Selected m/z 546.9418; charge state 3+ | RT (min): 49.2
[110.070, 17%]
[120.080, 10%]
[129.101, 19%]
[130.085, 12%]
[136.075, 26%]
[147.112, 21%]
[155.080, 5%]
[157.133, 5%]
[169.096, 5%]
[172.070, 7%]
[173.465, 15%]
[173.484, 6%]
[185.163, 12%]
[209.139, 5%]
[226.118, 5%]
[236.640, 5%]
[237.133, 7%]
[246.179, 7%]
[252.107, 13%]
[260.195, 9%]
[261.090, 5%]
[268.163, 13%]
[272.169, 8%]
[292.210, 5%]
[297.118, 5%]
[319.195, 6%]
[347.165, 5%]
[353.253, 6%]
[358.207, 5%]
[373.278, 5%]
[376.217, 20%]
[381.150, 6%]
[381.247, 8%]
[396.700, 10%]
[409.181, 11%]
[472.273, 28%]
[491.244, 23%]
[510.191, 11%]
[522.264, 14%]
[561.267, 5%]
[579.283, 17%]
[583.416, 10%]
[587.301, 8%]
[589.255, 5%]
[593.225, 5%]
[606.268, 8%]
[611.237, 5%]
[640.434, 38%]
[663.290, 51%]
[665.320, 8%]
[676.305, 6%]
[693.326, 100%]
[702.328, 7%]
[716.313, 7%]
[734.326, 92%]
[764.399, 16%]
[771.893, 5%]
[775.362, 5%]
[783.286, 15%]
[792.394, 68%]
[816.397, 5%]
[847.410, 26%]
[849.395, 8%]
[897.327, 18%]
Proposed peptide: HVGDLGNVIAGDN[Deamidated]GTAK, secure
PTMs: deamidation on N13
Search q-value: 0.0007
Identified fragments:
110.070 H immonium
129.101 y1-H2O+
130.085 y1-NH3+
147.112 y1+
172.070 internal GN
209.139 a2+
237.133 b2+
319.195 y3+
347.165 b7++
358.207 y4-H2O+
376.217 y4+
396.700 b8++
409.181 b4+
491.244 y5+
522.264 b5+
579.283 b6+
606.268 y6+
663.290 y7+
676.305 b7-NH3+
693.326 b7+
702.328 b15-H2O++
716.313 y8-H2O+
734.326 y8+
764.399 a8+
775.362 b8-NH3+
792.394 b8+
847.410 y9+

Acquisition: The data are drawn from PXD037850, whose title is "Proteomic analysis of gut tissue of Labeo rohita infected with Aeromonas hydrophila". Organism(s): Labeo rohita. Recorded for this sample: material: intestine tissue; treatment: vehicle (PBS injection); time: 48 hours post infection. Cleaved with trypsin. Instrument used: Orbitrap Fusion. Fragmentation used: HCD.